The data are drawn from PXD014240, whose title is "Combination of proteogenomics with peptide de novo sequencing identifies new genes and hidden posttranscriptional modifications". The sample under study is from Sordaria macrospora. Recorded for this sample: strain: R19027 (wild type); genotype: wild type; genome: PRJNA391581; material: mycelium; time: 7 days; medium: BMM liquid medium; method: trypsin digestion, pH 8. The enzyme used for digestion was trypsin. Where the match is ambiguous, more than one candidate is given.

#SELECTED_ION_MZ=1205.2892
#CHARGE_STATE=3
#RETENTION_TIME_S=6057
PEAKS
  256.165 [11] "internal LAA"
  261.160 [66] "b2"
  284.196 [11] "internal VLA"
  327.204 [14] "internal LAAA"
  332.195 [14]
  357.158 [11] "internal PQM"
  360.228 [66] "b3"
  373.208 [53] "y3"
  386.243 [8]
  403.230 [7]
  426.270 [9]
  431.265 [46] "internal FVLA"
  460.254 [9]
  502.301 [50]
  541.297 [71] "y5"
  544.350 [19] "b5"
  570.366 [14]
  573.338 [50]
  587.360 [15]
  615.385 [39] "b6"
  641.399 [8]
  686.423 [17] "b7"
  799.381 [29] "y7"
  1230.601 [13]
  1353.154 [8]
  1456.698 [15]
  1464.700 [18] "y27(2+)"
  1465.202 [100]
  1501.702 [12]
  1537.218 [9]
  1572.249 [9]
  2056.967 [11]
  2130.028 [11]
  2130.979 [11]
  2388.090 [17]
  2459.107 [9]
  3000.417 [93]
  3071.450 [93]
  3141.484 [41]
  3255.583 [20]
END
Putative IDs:
  IFVLAAAPQMLGMTLAAANRPITNFSDEEPAPEK [90%]
Modifications: none
Molecular formula: C161H257N41O49S2
Theoretical neutral mass: 3612.8320 Da
Matched intensity: 42%
Protein match: Aspartate--tRNA ligase, cytoplasmic (SMACR_00193, A0A8S9A0Y6)
Residues: 199-232
Residues whose order the peaks leave open: I1-F2, L4-A5, P8-D27, P30-A31, P32-K34